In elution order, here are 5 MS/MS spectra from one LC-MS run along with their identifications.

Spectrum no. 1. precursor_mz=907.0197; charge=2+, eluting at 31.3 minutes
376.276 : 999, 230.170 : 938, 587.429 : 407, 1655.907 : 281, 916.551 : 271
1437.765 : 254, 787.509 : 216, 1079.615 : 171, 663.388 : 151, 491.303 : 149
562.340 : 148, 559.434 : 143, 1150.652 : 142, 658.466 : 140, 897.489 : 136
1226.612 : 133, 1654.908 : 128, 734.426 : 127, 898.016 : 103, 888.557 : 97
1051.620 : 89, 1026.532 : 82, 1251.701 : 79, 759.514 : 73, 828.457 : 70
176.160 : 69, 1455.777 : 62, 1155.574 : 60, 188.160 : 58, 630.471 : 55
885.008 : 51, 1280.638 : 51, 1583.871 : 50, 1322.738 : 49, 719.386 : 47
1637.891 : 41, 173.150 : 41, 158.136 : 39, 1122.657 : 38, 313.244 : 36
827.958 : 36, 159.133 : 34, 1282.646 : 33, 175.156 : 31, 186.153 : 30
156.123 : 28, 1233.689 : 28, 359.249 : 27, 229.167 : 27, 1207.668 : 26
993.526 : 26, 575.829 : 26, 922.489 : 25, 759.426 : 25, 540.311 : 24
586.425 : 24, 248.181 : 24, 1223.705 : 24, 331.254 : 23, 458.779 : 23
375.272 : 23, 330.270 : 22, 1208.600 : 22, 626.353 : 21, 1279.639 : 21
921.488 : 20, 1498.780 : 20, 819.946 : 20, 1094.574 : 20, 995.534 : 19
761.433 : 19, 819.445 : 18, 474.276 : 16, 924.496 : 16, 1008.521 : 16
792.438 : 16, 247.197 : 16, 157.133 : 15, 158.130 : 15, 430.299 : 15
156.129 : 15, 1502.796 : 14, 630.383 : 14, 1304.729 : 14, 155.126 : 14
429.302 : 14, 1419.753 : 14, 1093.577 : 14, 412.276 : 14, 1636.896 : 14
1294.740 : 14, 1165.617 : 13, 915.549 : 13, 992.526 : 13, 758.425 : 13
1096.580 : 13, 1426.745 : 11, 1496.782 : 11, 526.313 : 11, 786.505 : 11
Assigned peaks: 230.170 = cleaved tag; 359.249 = y(1)-NH3; 376.276 = y(1); 474.276 = y(2)-NH3; 491.303 = y(2); 540.311 = b(5)²⁺; 559.434 = a(1); 562.340 = y(3); 575.829 = b(6)²⁺; 587.429 = b(1); 626.353 = b(7)²⁺; 630.471 = a(2); 658.466 = b(2); 663.388 = y(4); 719.386 = b(9)²⁺; 734.426 = y(5); 759.514 = a(3); 787.509 = b(3); 888.557 = a(4); 897.489 = y(6); 898.016 = prec-H2O²⁺; 916.551 = b(4); 1008.521 = y(7)-H2O; 1026.532 = y(7); 1051.620 = a(5); 1079.615 = b(5); 1122.657 = a(6); 1150.652 = b(6); 1155.574 = y(8); 1208.600 = y(9)-H2O; 1223.705 = a(7); 1226.612 = y(9); 1233.689 = b(7)-H2O; 1251.701 = b(7); 1294.740 = a(8); 1304.729 = b(8)-H2O; 1322.738 = b(8); 1419.753 = b(9)-H2O; 1437.765 = b(9)
Proposed peptides: {"(tmt)-K(tmt)AEEYATADK(tmt)": 0.99}
PTMs: a TMT 6/10/11-plex tag on the N-terminus, a TMT 6/10/11-plex tag on K1 and a TMT 6/10/11-plex tag on K10; Backbone bonds with an ion: 9 of 9; Protein's organism: Drosophila melanogaster

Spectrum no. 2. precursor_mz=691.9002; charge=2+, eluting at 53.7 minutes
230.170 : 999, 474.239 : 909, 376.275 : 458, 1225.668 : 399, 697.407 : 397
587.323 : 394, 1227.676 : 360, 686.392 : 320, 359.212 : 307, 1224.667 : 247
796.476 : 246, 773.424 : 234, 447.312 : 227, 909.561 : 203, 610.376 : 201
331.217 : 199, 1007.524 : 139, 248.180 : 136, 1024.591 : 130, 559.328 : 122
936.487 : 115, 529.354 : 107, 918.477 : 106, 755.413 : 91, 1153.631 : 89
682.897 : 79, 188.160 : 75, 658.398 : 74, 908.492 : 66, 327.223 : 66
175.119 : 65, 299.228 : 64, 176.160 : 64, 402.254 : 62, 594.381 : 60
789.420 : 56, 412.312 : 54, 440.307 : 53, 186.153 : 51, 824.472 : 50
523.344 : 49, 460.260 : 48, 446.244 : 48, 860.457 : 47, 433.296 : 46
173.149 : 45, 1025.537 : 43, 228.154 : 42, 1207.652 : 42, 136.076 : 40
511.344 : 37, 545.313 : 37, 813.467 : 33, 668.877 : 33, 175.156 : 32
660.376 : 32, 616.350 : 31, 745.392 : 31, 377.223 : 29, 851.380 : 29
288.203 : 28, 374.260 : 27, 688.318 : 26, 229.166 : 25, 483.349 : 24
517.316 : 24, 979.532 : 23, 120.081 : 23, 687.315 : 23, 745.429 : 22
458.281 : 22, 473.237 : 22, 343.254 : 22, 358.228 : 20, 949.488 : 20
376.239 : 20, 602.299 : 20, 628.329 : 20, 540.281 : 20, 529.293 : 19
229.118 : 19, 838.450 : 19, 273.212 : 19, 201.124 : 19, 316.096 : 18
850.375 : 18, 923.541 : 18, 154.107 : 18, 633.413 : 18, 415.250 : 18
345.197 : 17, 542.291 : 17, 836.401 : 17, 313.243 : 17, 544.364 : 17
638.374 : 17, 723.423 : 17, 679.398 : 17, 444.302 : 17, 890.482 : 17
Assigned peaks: 136.076 = imm Y; 201.124 = int DI-CO; 229.118 = int DI; 230.170 = cleaved tag; 331.217 = a(1); 359.212 = b(1); 376.275 = y(1); 446.244 = a(2); 447.312 = y(2); 474.239 = b(2); 559.328 = a(3); 587.323 = b(3); 610.376 = y(3); 658.398 = a(4); 679.398 = y(4)-H2O; 682.897 = prec-H2O²⁺; 686.392 = b(4); 697.407 = y(4); 745.429 = a(5); 755.413 = b(5)-H2O; 773.424 = b(5); 796.476 = y(5); 908.492 = a(6); 909.561 = y(6); 918.477 = b(6)-H2O; 936.487 = b(6); 979.532 = a(7); 1007.524 = b(7); 1024.591 = y(7)
Proposed peptides: {"(tmt)-EDIVSYAK(tmt)": 0.99}
PTMs: a TMT 6/10/11-plex tag on the N-terminus and a TMT 6/10/11-plex tag on K8; Backbone bonds with an ion: 7 of 7; Protein's organism: Drosophila melanogaster

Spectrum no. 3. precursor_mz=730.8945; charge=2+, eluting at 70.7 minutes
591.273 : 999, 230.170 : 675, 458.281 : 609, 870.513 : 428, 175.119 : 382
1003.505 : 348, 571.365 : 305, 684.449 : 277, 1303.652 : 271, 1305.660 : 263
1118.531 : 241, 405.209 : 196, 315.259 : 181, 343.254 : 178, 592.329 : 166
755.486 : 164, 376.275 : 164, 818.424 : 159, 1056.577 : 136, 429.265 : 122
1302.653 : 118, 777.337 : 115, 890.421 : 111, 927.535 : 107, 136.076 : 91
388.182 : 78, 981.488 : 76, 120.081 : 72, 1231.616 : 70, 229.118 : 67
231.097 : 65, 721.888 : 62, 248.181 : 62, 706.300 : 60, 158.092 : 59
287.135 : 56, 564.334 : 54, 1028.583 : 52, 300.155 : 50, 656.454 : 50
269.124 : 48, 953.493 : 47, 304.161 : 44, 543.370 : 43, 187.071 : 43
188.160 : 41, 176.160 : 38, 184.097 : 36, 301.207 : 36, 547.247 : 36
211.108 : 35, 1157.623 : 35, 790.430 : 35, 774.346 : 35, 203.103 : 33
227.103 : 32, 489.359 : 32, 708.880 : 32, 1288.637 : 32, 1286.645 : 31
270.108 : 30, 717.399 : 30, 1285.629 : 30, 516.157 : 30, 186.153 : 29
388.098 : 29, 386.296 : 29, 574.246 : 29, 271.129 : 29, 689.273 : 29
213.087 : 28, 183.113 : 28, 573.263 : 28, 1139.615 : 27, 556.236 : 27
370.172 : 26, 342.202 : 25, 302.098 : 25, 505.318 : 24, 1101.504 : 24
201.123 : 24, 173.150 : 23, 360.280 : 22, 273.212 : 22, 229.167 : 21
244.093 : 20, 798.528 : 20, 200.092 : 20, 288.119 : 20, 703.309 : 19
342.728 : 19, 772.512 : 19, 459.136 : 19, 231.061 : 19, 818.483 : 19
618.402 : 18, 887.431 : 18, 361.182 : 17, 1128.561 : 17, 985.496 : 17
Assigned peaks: 158.092 = y(1)-NH3; 175.119 = y(1); 187.071 = int AD; 201.123 = int DL-CO; 203.103 = int ET-CO; 213.087 = int ET-H2O; 229.118 = int DL; 230.170 = cleaved tag; 231.097 = int ET; 244.093 = int ADG; 270.108 = int GET-H2O; 287.135 = y(2)-NH3; 288.119 = int GET; 300.155 = int LAD; 302.098 = int DGE; 304.161 = y(2); 315.259 = a(1); 342.202 = int DLL; 343.254 = b(1); 388.182 = y(3)-NH3; 405.209 = y(3); 458.281 = b(2); 543.370 = a(3); 571.365 = b(3); 573.263 = y(5)-H2O; 574.246 = y(5)-NH3; 591.273 = y(5); 656.454 = a(4); 684.449 = b(4); 689.273 = y(6)-NH3; 706.300 = y(6); 721.888 = prec-H2O²⁺; 755.486 = b(5); 777.337 = y(7); 870.513 = b(6); 890.421 = y(8); 927.535 = b(7); 985.496 = y(9)-H2O; 1003.505 = y(9); 1028.583 = a(8); 1056.577 = b(8); 1101.504 = y(10)-NH3; 1118.531 = y(10); 1139.615 = b(9)-H2O; 1157.623 = b(9)
Proposed peptides: {"(tmt)-IDLLADGETER": 0.99}
PTMs: a TMT 6/10/11-plex tag on the N-terminus; Backbone bonds with an ion: 10 of 10

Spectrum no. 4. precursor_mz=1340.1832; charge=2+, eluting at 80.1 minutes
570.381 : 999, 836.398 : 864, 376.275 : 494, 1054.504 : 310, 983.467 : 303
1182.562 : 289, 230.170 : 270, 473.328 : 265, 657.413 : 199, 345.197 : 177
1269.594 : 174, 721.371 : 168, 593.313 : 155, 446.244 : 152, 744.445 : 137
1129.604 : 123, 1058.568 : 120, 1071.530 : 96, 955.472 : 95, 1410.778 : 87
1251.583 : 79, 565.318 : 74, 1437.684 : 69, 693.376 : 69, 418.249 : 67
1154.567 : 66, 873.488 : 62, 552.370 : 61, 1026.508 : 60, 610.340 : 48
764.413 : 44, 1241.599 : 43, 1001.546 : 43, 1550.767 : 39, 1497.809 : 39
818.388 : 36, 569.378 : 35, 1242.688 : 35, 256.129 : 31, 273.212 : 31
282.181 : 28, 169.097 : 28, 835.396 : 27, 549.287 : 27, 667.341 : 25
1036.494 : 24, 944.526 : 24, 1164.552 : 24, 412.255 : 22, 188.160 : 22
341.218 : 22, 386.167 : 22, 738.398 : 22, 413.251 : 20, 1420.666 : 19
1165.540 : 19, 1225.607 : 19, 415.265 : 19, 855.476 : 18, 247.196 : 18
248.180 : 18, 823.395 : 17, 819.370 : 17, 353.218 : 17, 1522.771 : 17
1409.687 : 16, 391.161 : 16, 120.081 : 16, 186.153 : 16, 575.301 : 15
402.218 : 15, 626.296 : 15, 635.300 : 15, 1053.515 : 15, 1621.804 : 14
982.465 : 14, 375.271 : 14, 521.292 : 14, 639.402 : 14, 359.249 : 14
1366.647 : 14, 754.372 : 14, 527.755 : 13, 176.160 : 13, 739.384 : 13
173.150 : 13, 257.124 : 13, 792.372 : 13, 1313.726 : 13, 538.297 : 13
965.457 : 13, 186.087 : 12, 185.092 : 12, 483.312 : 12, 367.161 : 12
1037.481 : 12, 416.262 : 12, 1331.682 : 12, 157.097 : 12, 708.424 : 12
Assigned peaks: 120.081 = imm F; 157.097 = int SP-CO; 169.097 = int PA; 185.092 = int SP; 186.087 = int AGG; 230.170 = cleaved tag; 256.129 = int SPA; 257.124 = int AGGA; 282.181 = int PAI; 345.197 = b(1); 353.218 = int PAIA; 359.249 = y(1)-NH3; 376.275 = y(1); 391.161 = int FQD; 418.249 = a(2); 446.244 = b(2); 473.328 = y(2); 552.370 = y(3)-H2O; 565.318 = a(3); 570.381 = y(3); 575.301 = b(3)-H2O; 593.313 = b(3); 639.402 = y(4)-H2O; 657.413 = y(4); 693.376 = a(4); 721.371 = b(4); 744.445 = y(5); 818.388 = b(5)-H2O; 819.370 = b(5)-NH3; 836.398 = b(5); 855.476 = y(6)-H2O; 873.488 = y(6); 944.526 = y(7); 955.472 = a(6); 965.457 = b(6)-H2O; 983.467 = b(6); 1001.546 = y(8); 1026.508 = a(7); 1036.494 = b(7)-H2O; 1037.481 = b(7)-NH3; 1054.504 = b(7); 1058.568 = y(9); 1129.604 = y(10); 1154.567 = a(8); 1164.552 = b(8)-H2O; 1165.540 = b(8)-NH3; 1182.562 = b(8); 1241.599 = a(9); 1242.688 = y(11); 1251.583 = b(9)-H2O; 1269.594 = b(9); 1313.726 = y(12); 1331.682 = prec-NH3²⁺; 1366.647 = b(10); 1409.687 = a(11); 1410.778 = y(13); 1420.666 = b(11)-NH3; 1437.684 = b(11); 1497.809 = y(14); 1522.771 = a(12); 1550.767 = b(12); 1621.804 = b(13)
Proposed peptides: {"(tmt)-DTFQDFAQSPAIAGGAESSPPK(tmt)": 0.99}
PTMs: a TMT 6/10/11-plex tag on the N-terminus and a TMT 6/10/11-plex tag on K22; Backbone bonds with an ion: 21 of 21; Protein's organism: Drosophila melanogaster

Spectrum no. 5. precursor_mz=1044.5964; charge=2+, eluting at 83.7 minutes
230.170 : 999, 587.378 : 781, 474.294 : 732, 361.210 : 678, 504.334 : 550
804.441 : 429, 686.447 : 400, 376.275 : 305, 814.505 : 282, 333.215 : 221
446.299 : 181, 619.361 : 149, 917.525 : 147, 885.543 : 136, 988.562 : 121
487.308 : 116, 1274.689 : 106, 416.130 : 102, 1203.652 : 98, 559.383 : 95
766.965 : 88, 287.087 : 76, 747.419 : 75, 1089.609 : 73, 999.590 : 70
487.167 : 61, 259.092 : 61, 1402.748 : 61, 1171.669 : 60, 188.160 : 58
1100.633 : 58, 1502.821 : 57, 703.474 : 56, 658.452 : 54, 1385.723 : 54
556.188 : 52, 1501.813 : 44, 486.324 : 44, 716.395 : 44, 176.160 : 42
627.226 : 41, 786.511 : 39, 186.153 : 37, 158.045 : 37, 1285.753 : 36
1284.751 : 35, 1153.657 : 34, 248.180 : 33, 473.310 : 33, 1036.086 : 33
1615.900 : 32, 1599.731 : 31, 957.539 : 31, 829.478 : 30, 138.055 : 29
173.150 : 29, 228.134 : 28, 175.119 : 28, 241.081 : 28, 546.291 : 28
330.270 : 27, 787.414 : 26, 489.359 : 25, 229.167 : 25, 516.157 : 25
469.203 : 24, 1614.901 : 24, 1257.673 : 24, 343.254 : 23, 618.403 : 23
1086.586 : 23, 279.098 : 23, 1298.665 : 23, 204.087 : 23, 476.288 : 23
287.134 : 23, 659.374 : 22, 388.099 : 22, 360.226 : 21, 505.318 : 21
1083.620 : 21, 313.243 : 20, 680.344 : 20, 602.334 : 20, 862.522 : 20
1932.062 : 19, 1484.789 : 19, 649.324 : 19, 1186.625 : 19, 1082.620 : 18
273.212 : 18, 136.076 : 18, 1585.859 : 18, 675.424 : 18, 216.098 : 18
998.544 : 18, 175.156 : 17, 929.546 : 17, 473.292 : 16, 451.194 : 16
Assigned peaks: 216.098 = int NT; 228.134 = int VQ; 230.170 = cleaved tag; 287.134 = int ANT; 333.215 = a(1); 361.210 = b(1); 376.275 = y(1); 446.299 = a(2); 474.294 = b(2); 486.324 = y(2)-H2O; 487.308 = y(2)-NH3; 504.334 = y(2); 559.383 = a(3); 587.378 = b(3); 602.334 = y(9)²⁺; 619.361 = y(3); 658.452 = a(4); 686.447 = b(4); 747.419 = y(4); 786.511 = a(5); 787.414 = y(5)-NH3; 804.441 = y(5); 814.505 = b(5); 885.543 = b(6); 917.525 = y(6); 988.562 = y(7); 999.590 = b(7); 1036.086 = prec-NH3²⁺; 1082.620 = b(8)-H2O; 1083.620 = b(8)-H2O+i; 1089.609 = y(8); 1100.633 = b(8); 1153.657 = b(9)-H2O; 1171.669 = b(9); 1186.625 = y(9)-NH3; 1203.652 = y(9); 1257.673 = y(10)-NH3; 1274.689 = y(10); 1284.751 = b(10); 1285.753 = b(10)+i; 1385.723 = y(11)-NH3; 1402.748 = y(11); 1484.789 = y(12)-NH3; 1501.813 = y(12); 1502.821 = y(12)+i; 1614.901 = y(13); 1615.900 = y(13)+i
Proposed peptides: {"(tmt)-MILVQANTAIGQDQK(tmt)": 0.99}
PTMs: a TMT 6/10/11-plex tag on the N-terminus and a TMT 6/10/11-plex tag on K15; Backbone bonds with an ion: 14 of 14

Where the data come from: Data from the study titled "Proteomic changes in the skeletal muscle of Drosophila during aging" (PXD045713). The biological source of the sample is Drosophila melanogaster. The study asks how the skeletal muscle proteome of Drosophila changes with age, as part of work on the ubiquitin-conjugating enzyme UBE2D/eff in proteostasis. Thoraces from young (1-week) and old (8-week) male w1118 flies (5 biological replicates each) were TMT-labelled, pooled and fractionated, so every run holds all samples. Sample details: run type: fraction series; strain: w1118; material: thorax (skeletal muscle), male; mixed conditions: age 1 week and 8 weeks; fraction: 12. The proteins were cleaved with trypsin. Note that the data were acquired on Orbitrap Fusion with HCD fragmentation.